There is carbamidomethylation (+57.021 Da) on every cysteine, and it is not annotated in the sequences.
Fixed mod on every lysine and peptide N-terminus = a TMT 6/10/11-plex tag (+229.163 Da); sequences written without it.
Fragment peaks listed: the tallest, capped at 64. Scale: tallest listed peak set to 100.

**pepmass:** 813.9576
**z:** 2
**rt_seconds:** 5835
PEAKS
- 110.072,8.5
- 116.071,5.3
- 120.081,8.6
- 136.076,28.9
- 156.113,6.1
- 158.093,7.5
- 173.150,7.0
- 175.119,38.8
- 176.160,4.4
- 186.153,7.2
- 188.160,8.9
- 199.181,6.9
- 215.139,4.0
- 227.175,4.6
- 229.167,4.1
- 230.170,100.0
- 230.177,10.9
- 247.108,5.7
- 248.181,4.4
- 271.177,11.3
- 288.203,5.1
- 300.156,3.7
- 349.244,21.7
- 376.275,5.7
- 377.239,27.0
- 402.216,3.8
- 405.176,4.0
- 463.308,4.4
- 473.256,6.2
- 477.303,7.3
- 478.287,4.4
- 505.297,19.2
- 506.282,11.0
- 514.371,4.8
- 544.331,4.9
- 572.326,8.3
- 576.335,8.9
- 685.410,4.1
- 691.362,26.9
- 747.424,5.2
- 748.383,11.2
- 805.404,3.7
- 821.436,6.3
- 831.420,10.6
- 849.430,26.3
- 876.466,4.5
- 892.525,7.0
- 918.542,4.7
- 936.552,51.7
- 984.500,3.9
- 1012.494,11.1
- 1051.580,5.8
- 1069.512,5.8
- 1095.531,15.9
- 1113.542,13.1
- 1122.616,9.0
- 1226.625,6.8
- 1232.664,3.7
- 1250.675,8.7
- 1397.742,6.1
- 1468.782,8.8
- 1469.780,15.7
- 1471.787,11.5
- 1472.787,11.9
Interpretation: FQADGTYTLIIR, high
PTMs: only the fixed ones
Elemental formula: C72[13C]4H120N17[15N]O21
Calculated monoisotopic mass: 1625.8980 Da
Bonds covered: 11 of 11
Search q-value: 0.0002
Organism: Homo sapiens
Measured neutral mass: 1625.901 Da
Order not shown by the fragments: none
Assigned peaks: [(120.081, "F immonium"), (136.076, "Y immonium"), (158.093, "y1-NH3"), (175.119, "y1"), (199.181, "internal-LI-CO"), (215.139, "internal-TL"), (227.175, "internal-LI"), (230.170, "cleaved tag"), (271.177, "y2-NH3"), (288.203, "y2"), (349.244, "a1"), (377.239, "b1"), (477.303, "a2"), (505.297, "b2"), (514.371, "y4"), (576.335, "b3"), (691.362, "b4"), (748.383, "b5"), (821.436, "a6"), (831.420, "b6-H2O"), (849.430, "b6"), (918.542, "y8-H2O"), (936.552, "y8"), (984.500, "a7"), (1012.494, "b7"), (1051.580, "y9"), (1095.531, "b8-H2O"), (1113.542, "b8"), (1122.616, "y10"), (1226.625, "b9"), (1232.664, "y11-H2O"), (1250.675, "y11")]

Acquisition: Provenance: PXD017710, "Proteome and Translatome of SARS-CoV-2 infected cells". The analysed material came from Homo sapiens. Experimental condition: run type: fraction series; material: cells; fraction: 5. Digestion enzyme: trypsin. Peptides were fragmented with HCD and the spectra were recorded on Q Exactive HF.